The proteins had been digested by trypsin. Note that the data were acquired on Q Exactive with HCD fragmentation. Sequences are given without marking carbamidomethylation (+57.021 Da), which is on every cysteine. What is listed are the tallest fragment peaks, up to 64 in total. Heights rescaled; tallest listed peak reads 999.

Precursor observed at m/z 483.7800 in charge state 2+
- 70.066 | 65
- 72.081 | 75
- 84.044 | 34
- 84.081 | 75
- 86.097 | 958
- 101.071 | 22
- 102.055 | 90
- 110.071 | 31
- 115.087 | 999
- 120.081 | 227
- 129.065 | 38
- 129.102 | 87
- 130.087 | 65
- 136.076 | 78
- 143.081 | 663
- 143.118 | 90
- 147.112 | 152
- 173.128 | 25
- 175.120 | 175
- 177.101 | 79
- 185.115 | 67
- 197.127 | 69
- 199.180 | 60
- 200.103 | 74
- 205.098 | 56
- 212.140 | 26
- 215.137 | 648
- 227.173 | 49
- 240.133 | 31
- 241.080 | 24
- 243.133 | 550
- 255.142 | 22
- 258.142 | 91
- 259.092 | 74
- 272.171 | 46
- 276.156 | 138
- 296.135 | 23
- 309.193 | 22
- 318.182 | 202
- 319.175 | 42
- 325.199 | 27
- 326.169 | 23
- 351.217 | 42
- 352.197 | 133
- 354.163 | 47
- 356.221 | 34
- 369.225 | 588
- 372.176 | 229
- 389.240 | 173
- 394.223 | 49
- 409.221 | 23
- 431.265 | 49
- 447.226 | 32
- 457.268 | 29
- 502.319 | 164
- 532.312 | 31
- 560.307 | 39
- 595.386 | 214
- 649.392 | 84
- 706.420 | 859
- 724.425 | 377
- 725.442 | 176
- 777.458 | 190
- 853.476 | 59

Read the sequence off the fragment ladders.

Precursor neutral mass is 965.545 Da (m/z 483.7800, charge state 2+).

Start at 19.018 (water plus a proton) and follow the y series from the C-terminus:
y1 175.120: +156.102 = R
y2 272.171: +97.051 = P
y3 369.225: +97.054 = P
y5 595.386: +226.161 = a gap consistent with L/I + L/I
y6 724.425: +129.039 = E
y7 853.476: +129.051 = E
From the final y ion to the whole peptide (MH+): 113.08 = L/I

b ions read from the N-terminal end; the starting point is a proton (1.007):
b2 243.133: +242.126 = a gap that may be E + L/I, or K + N (this step gives no order)
b3 372.176: +129.043 = E

From these steps alone: LEE<gap 226.161>PPR. Any L could be I.

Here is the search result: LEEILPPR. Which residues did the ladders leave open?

IL weighs 226.168, for the gap of 226.161.
Total: 965.555 Da calculated, 965.545 Da from the precursor.

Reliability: fairly confident, 90%
Ions assigned:
86.097 Imm-L/I
706.420 y6-H2O
215.137 a2
369.225 y3
243.133 b2
724.425 y6
372.176 b3
595.386 y5
175.120 y1
352.197 y3-NH3
102.055 Imm-E
259.092 int(EE)
70.066 Imm-P
199.180 int(IL-CO)
853.476 y7
227.173 int(IL)
354.163 b3-H2O
272.171 y2
84.044 Imm-E-H2O
241.080 int(EE-H2O)
255.142 y2-NH3